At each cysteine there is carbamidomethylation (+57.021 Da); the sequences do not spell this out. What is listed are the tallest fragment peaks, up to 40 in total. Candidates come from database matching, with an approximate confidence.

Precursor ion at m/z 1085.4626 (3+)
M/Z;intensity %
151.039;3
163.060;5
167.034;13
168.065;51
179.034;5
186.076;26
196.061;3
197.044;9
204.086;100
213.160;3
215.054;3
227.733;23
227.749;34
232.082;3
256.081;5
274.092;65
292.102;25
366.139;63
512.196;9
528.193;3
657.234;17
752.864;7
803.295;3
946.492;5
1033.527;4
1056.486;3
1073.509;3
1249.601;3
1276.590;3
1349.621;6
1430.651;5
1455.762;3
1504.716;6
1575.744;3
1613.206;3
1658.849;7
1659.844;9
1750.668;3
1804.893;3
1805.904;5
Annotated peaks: 946.492 -> y10, 1033.527 -> y11 +S, 1249.601 -> y13 +SE, 1504.716 -> y16 +PSA, 752.864 -> y16^2+, 1575.744 -> y17 +A, 1750.668 -> b19
Suggested sequence: GEGGCPCESGAGGDTSTVAPSASESPAGSSSTLAR [0.60] or other [0.40]
Observed mass: 3253.366 Da

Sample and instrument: Peptides were generated by digestion with trypsin. The fragmentation method was HCD.